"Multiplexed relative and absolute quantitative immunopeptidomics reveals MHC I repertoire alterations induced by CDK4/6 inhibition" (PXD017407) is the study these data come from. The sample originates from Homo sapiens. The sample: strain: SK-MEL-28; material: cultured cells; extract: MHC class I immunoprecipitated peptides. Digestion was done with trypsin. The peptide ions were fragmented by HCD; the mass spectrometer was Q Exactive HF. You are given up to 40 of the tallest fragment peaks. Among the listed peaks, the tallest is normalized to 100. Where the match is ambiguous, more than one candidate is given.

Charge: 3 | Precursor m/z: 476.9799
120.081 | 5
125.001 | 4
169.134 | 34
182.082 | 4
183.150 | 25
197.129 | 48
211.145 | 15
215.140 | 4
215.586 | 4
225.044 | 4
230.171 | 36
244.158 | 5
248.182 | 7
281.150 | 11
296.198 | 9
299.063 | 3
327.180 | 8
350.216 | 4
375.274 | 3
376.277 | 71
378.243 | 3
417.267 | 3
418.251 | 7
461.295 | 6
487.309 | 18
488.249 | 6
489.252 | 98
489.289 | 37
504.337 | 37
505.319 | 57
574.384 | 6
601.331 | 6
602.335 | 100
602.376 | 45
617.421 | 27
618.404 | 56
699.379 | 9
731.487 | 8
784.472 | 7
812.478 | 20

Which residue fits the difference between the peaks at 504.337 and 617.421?
It works out to 113.084, which fits leucine or isoleucine (L/I) (residue mass 113.084).

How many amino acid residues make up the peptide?
Number of residues: 9.

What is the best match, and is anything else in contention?
(tmt)-TSALPIIQK(tmt) 99%

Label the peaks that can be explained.
- cleaved tag, 230.171
- y2-NH3++, 244.158
- y1, 376.277
- b2, 418.251
- a3, 461.295
- y2-NH3, 487.309
- b3, 489.289
- y2, 504.337
- b4, 602.376
- y3, 617.421

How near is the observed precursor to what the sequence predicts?
Theoretical m/z = 476.9779, thus error = +4.3 ppm.

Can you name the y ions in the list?
y1, y2 and y3.

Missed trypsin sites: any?
No missed cleavages.

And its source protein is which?
Perilipin-2 (PLIN2, Q99541), residues 63 to 71.